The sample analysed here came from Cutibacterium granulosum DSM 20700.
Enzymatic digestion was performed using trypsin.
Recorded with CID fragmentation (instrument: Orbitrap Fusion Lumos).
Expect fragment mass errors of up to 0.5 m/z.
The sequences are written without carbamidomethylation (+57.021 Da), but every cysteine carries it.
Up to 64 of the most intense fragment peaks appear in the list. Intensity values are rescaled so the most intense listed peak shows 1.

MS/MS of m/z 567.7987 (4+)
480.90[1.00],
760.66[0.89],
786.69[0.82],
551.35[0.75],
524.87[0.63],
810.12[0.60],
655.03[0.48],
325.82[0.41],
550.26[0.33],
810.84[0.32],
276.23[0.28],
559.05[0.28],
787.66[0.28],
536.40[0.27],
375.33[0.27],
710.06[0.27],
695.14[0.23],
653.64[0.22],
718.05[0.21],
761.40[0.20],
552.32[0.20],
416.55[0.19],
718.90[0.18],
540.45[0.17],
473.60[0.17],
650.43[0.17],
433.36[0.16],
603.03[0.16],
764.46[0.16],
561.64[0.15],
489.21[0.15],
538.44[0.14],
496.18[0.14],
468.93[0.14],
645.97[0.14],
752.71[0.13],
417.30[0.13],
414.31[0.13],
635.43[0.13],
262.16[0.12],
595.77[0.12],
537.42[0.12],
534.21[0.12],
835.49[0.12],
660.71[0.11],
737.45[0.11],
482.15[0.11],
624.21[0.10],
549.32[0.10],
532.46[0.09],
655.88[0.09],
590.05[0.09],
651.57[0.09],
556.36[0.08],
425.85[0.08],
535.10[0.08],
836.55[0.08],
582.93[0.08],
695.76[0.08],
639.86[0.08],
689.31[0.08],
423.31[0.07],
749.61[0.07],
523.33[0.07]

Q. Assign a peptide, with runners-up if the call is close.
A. RLGSHVVTIDDDERGAITGTR [99%]

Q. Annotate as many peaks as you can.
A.
- 276.23: y(2)
- 480.90: y(9) 2+
- 538.44: y(10) 2+
- 595.77: y(11) 2+
- 653.64: y(12) 2+
- 710.06: y(13) 2+
- 760.66: y(14) 2+
- 810.12: y(15) 2+
- 414.31: b(4)
- 551.35: b(5)
- 650.43: b(6)
- 325.82: b(6) 2+
- 749.61: b(7)
- 375.33: b(7) 2+
- 425.85: b(8) 2+
- 655.03: b(12) 2+
- 523.33: a(5)
- 552.32: b(5) M+1
- 651.57: b(6) M+1

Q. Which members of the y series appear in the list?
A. y2, y9, y10, y11, y12, y13, y14 and y15.